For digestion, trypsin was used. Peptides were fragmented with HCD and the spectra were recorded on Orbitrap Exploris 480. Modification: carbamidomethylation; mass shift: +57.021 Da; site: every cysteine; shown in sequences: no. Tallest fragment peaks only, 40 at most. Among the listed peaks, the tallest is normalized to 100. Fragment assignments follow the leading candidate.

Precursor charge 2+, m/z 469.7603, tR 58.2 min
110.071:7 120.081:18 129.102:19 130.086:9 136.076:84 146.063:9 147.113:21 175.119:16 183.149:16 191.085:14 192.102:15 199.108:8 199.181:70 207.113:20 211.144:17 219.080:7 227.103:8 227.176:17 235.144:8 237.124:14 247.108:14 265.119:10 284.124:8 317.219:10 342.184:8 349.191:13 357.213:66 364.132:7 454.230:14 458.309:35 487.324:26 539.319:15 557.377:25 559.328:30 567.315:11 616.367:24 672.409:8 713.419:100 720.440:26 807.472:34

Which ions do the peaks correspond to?
175.119	y1
458.309	y4
557.377	y5
720.440	y6
807.472	y7
219.080	b2
364.132	b3-H2O
191.085	a2
136.076	immonium Y

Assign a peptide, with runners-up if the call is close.
MSYVGILR
Assignment confidence: firm, 99%

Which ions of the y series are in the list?
y1, y4, y5, y6 and y7.

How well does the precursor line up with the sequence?
Referenced to the computed m/z of 469.7600, the error is +0.6 ppm.

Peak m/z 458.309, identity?
m/z 458.309 is labelled y4, which refers to the last 4 residues (GILR), charge 1+.